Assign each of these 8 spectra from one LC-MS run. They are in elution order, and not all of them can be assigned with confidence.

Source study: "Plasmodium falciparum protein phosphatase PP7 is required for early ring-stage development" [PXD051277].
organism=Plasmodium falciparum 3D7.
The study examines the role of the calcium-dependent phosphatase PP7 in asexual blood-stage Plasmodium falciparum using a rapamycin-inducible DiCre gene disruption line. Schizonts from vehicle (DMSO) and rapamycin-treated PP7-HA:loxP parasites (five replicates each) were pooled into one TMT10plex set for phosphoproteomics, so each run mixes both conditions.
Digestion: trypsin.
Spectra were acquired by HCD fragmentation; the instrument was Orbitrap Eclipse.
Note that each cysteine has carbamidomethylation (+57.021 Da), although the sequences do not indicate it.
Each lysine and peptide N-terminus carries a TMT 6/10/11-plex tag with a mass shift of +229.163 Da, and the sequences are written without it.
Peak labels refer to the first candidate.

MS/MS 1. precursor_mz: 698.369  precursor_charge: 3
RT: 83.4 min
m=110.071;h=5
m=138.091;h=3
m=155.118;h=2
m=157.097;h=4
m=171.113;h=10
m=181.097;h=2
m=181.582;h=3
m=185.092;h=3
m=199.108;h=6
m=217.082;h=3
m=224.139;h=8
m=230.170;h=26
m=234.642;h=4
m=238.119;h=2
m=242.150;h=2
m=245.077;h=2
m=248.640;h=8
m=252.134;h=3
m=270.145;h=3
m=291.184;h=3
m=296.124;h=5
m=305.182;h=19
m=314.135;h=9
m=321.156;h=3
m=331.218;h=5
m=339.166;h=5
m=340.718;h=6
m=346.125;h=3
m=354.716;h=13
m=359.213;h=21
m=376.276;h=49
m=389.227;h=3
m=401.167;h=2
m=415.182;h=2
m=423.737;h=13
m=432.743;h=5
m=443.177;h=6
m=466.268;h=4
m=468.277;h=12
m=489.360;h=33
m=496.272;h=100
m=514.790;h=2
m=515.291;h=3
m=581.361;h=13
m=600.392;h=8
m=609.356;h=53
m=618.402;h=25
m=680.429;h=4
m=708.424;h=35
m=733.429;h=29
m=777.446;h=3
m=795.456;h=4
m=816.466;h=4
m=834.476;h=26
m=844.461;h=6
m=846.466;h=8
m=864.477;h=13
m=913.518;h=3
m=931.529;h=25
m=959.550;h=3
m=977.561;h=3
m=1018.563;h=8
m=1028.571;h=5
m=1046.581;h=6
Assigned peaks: 110.071: H immonium, 157.097: int(SP-CO), 171.113: int(PT-CO), 181.097: int(PT-H2O), 185.092: int(SP), 199.108: int(PT), 217.082: int(TD), 230.170: whole tag, 245.077: int(DE), 248.640: b2²⁺, 296.124: int(PTD-H2O), 305.182: b3²⁺, 314.135: int(PTD), 331.218: a1, 346.125: int(TDE), 354.716: b4²⁺, 359.213: b1, 376.276: y1, 389.227: b5-H2O²⁺, 401.167: int(SPTD), 432.743: b6-H3PO4²⁺, 443.177: int(PTDE), 466.268: y6²⁺, 468.277: a2, 489.360: y2, 496.272: b2, 581.361: a3, 600.392: y3-H2O, 609.356: b3, 618.402: y3, 680.429: a4, 708.424: b4, 733.429: y4, 777.446: b5-H2O, 795.456: b5, 816.466: y5-H2O, 834.476: y5, 864.477: b6-H3PO4, 913.518: y6-H2O, 931.529: y6, 977.561: b7-H3PO4, 1018.563: y7
Plausible peptides:
- EHIVSS[Phospho]ISPTDELK - moderate, 70%
- EHIVS[Phospho]SISPTDELK - very weak, 25%
Positional isomers that this scan does not fully resolve.

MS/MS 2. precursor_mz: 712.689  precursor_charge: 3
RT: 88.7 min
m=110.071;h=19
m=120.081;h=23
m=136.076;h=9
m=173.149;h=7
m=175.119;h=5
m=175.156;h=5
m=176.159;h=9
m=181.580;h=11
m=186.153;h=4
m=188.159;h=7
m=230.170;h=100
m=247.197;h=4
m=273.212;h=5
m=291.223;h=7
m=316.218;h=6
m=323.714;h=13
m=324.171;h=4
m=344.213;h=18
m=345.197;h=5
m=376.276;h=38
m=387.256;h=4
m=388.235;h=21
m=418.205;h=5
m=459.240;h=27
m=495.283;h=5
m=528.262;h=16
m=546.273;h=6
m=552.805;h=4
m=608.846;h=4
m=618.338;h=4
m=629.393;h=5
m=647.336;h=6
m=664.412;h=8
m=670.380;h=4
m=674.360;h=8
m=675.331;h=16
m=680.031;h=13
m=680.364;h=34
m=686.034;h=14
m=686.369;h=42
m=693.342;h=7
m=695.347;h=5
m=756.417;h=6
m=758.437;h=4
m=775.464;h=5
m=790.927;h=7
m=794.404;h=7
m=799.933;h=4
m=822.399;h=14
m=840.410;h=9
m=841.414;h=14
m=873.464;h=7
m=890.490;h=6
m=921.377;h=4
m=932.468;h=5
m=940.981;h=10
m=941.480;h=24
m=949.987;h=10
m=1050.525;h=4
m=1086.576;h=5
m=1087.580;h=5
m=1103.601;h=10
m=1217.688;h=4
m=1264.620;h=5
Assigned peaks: 120.081: F immonium, 230.170: whole tag, 316.218: a1, 323.714: y3²⁺, 344.213: b1, 376.276: y1, 388.235: y4²⁺, 459.240: b2, 495.283: y6²⁺, 528.262: b3-H3PO4, 608.846: y8²⁺, 629.393: y3-NH3, 675.331: b4-H3PO4, 680.031: parent-H3PO4³⁺, 758.437: y4-NH3, 775.464: y4, 822.399: b5-H3PO4, 873.464: y5-NH3, 890.490: y5, 1086.576: y7-NH3, 1087.580: y7-NH3+i, 1103.601: y7
Plausible peptides:
- NDS[Phospho]FFINVDENRK - very strong, 99%
Molecular formula: C85[13C]8H145N22[15N]2O31P
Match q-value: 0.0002

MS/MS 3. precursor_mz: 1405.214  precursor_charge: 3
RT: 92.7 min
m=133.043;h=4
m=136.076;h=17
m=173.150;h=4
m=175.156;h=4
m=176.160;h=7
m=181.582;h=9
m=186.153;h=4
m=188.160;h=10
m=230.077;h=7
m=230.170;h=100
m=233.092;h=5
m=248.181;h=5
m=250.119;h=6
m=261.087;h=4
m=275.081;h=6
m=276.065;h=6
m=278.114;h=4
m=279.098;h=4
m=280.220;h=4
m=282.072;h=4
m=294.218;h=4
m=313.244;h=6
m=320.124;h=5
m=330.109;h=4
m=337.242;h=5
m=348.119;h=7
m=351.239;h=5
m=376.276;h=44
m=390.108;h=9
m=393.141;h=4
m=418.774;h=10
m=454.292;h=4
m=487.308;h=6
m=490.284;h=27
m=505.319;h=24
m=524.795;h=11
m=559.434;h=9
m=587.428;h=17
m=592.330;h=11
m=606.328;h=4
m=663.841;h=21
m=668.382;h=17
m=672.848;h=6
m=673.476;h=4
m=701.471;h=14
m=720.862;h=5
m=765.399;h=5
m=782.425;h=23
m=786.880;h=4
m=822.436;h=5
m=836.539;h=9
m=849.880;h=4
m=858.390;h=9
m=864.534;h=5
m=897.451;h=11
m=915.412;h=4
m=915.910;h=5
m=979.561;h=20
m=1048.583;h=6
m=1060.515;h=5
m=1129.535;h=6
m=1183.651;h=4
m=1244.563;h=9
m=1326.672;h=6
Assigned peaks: 133.043: C(cam) immonium, 136.076: Y immonium, 230.077: int(DN), 230.170: whole tag, 250.119: int(NY-CO), 275.081: int(NC), 276.065: int(CD), 278.114: int(NY), 279.098: int(YD), 294.218: b1²⁺, 351.239: b2²⁺, 376.276: y1, 390.108: int(DNC), 393.141: int(NYD), 487.308: y2-H2O, 490.284: b4²⁺, 505.319: y2, 524.795: b5-H3PO4²⁺, 559.434: a1, 587.428: b1, 606.328: b6-H3PO4²⁺, 663.841: b7-H3PO4²⁺, 668.382: y3, 673.476: a2, 701.471: b2, 720.862: b8-H3PO4²⁺, 765.399: y4-NH3, 782.425: y4, 836.539: a3, 858.390: b10-H3PO4²⁺, 864.534: b3, 897.451: y5, 915.412: b11-H3PO4²⁺, 915.910: b11-H3PO4²⁺+i, 979.561: b4, 1048.583: b5-H3PO4, 1060.515: y6, 1129.535: b5-NH3, 1244.563: y8-H3PO4, 1326.672: b7-H3PO4
Plausible peptides:
- KNYDS[Phospho]YDNCDNYDNCDNYDS[Phospho]YDNYEK - very strong, 98%
Molecular formula: C163[13C]12H246N39[15N]3O71P2S2

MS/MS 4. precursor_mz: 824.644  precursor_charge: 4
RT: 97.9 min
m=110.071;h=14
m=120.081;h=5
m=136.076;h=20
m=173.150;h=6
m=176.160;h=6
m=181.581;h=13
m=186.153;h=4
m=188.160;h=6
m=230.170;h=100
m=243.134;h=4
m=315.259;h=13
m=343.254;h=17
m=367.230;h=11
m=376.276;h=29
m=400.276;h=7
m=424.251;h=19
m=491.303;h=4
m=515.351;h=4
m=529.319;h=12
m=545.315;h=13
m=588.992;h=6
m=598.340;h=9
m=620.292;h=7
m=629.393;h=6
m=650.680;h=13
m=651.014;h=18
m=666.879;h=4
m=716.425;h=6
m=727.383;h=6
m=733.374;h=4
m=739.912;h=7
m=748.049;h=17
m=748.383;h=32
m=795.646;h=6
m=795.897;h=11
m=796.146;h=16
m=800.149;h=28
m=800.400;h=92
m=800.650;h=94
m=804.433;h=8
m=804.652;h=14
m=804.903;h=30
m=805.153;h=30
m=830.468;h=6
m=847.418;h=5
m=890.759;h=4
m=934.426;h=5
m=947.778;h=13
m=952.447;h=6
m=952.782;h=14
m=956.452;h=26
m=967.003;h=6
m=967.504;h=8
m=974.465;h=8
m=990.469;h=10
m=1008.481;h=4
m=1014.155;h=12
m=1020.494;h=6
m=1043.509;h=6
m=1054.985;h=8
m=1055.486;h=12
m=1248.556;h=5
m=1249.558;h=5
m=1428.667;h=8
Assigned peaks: 120.081: F immonium, 136.076: Y immonium, 230.170: whole tag, 315.259: a1, 343.254: b1, 367.230: y4²⁺, 376.276: y1, 400.276: b2, 424.251: y5²⁺, 515.351: y2-NH3, 529.319: b3, 545.315: y7²⁺, 598.340: b4-H3PO4, 629.393: y3-NH3, 650.680: y14³⁺, 651.014: y14³⁺+i, 716.425: y4-NH3, 727.383: b5-H3PO4, 739.912: y10²⁺, 748.049: y16³⁺, 748.383: y16³⁺+i, 800.149: parent-H3PO4⁴⁺, 800.400: parent-H3PO4⁴⁺+i, 800.650: parent-H3PO4⁴⁺+2i, 804.433: y11²⁺, 830.468: y5-NH3, 956.452: b7-H3PO4, 967.003: y14-NH3²⁺, 967.504: y14-NH3²⁺+i, 990.469: b15-H3PO4²⁺, 1054.985: b16-H3PO4²⁺, 1055.486: b16-H3PO4²⁺+i, 1248.556: b9-H3PO4, 1249.558: b9-H3PO4+i
Plausible peptides:
- IGES[Phospho]ENDYEGEREFLELENSNRK - very strong, 99%
Molecular formula: C131[13C]8H218N35[15N]2O53P

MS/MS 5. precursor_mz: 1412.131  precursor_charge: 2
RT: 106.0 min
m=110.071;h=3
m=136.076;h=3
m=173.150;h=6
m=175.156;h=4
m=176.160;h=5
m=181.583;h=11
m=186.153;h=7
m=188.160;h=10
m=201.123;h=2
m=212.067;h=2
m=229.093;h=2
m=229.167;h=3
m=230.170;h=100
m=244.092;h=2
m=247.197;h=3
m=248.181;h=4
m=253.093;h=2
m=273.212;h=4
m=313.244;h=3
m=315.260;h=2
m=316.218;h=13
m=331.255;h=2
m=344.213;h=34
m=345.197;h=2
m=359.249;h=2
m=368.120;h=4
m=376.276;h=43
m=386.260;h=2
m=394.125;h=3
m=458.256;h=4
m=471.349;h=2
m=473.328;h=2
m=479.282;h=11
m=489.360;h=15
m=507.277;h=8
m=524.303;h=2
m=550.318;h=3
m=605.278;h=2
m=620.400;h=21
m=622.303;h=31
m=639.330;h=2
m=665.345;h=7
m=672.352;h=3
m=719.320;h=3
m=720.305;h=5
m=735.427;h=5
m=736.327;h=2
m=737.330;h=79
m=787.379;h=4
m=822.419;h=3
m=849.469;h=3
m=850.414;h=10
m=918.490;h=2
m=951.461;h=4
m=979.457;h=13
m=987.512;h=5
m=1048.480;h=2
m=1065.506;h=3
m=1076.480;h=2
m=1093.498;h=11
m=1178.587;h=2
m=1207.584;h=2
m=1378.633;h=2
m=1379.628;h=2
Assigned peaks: 136.076: Y immonium, 229.093: int(NN), 230.170: whole tag, 244.092: int(EN), 316.218: a1, 344.213: b1, 359.249: y1-NH3, 376.276: y1, 394.125: int(YDD), 471.349: y2-H2O, 479.282: a2, 489.360: y2, 507.277: b2, 605.278: b3-NH3, 620.400: y3, 622.303: b3, 719.320: b4-H2O, 720.305: b4-NH3, 735.427: y4, 737.330: b4, 822.419: a5, 849.469: y5, 850.414: b5, 918.490: y6-H3PO4, 951.461: a6, 979.457: b6, 1065.506: a7, 1076.480: b7-NH3, 1093.498: b7, 1378.633: b10, 1379.628: b10+i
Plausible peptides:
- NYDDIENLGDNNNSS[Phospho]NDMLK - moderate, 75%
- NYDDIENLGDNNNS[Phospho]SNDMLK - very weak, 20%
Positional isomers that this scan does not fully resolve.

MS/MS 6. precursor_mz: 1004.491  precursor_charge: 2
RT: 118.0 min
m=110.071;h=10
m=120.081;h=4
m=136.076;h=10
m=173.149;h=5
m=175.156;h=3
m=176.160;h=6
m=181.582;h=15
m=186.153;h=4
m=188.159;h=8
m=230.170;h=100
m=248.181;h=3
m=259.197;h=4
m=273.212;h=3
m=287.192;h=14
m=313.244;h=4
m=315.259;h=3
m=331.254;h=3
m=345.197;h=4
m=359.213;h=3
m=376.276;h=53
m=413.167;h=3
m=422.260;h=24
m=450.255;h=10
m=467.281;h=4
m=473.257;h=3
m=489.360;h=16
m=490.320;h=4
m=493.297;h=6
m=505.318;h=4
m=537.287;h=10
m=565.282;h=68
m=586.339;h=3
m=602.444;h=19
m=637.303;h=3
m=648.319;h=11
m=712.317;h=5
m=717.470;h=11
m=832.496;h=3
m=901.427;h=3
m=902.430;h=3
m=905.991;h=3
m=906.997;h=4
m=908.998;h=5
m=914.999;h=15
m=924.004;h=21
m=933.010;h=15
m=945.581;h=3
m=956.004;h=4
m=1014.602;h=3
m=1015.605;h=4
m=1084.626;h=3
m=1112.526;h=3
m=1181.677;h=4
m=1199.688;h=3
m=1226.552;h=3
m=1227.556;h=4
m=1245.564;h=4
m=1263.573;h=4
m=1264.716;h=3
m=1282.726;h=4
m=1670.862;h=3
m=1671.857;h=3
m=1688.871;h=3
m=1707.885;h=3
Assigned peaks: 136.076: Y immonium, 230.170: whole tag, 259.197: a1, 287.192: b1, 376.276: y1, 422.260: a2, 450.255: b2, 489.360: y2, 537.287: a3, 565.282: b3, 602.444: y3, 648.319: b4-CH4SO, 712.317: b4, 717.470: y4, 832.496: y5, 945.581: y6, 1014.602: y7-H3PO4, 1015.605: y7-H3PO4+i
Plausible peptides:
- GYDM[Oxidation]PSS[Phospho]LDDLLK - moderate, 65%
- GYDM[Oxidation]PS[Phospho]SLDDLLK - very weak, 30%
Positional isomers that this scan does not fully resolve.

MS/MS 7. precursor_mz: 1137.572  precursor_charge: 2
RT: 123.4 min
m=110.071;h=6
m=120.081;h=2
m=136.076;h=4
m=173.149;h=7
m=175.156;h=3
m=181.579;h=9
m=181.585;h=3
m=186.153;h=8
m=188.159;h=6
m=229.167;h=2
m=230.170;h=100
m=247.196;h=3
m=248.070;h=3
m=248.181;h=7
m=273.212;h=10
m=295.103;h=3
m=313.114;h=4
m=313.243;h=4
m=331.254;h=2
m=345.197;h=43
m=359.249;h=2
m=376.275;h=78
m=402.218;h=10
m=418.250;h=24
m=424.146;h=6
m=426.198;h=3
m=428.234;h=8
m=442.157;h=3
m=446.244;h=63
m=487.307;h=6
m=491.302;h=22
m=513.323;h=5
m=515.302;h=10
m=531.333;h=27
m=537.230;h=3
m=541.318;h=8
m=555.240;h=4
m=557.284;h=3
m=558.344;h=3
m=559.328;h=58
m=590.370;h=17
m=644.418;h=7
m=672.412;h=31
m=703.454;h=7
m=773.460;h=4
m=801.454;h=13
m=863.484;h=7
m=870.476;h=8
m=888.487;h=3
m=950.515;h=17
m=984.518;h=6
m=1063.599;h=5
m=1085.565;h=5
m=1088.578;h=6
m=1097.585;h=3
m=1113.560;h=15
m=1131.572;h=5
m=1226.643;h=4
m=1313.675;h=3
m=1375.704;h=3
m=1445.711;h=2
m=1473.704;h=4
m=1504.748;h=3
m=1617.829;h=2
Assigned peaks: 230.170: whole tag, 248.070: int(SC), 345.197: b1, 359.249: y1-NH3, 376.275: y1, 418.250: a2, 428.234: b2-H2O, 446.244: b2, 491.302: y2, 531.333: a3, 541.318: b3-H2O, 559.328: b3, 590.370: y3, 644.418: a4, 672.412: b4, 703.454: y4, 773.460: a5, 801.454: b5, 863.484: y5, 870.476: b6-H3PO4, 950.515: y6, 984.518: b7-H3PO4, 1063.599: y7, 1088.578: parent-H3PO4²⁺, 1113.560: b8-H3PO4, 1226.643: b9-H3PO4, 1313.675: b10-H3PO4, 1375.704: y10-H3PO4, 1504.748: y11-H3PO4, 1617.829: y12-H3PO4
Plausible peptides:
- DTIIES[Phospho]NEISCIVDK - very strong, 99%
Molecular formula: C88[13C]8H163N20[15N]2O36PS
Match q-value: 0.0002

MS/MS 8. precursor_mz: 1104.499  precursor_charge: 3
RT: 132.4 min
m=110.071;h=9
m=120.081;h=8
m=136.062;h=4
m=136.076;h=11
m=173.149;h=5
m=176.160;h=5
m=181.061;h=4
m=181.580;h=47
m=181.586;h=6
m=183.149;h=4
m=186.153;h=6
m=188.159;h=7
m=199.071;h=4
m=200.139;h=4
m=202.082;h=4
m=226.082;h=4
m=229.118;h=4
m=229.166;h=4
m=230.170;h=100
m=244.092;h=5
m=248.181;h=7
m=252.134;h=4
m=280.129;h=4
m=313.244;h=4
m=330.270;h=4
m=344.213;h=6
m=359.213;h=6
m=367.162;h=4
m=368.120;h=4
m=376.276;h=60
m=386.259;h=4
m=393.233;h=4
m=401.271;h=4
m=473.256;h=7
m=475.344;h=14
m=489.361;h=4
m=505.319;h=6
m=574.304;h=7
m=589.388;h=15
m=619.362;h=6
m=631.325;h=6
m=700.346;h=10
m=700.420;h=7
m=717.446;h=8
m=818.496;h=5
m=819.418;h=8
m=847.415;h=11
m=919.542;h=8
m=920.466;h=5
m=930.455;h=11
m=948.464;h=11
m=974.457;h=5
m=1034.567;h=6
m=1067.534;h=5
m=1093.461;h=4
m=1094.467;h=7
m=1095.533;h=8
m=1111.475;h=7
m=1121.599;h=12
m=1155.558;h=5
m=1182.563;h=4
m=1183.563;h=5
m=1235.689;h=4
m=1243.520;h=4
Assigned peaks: 120.081: F immonium, 230.170: whole tag, 359.213: b1, 376.276: y1, 473.256: b2, 475.344: y2, 574.304: b3, 589.388: y3, 631.325: b4, 700.346: b5-H3PO4, 700.420: y4-NH3, 717.446: y4, 818.496: y5, 847.415: b6-H3PO4, 919.542: y6, 948.464: b7-H3PO4, 1034.567: y7, 1095.533: b8-H3PO4, 1121.599: y8, 1182.563: b9-H3PO4, 1183.563: b9-H3PO4+i
Plausible peptides:
- ENTGS[Phospho]FTFSS[Phospho]DSNSNLLSDTTQNVK - very weak, 20%
- ENTGS[Phospho]FTFSSDS[Phospho]NSNLLSDTTQNVK - very weak, 20%
- ENTGS[Phospho]FTFSSDSNS[Phospho]NLLSDTTQNVK - very weak, 20%
- ENTGSFT[Phospho]FSS[Phospho]DSNSNLLSDTTQNVK - very weak, 10%
Positional isomers that this scan does not fully resolve.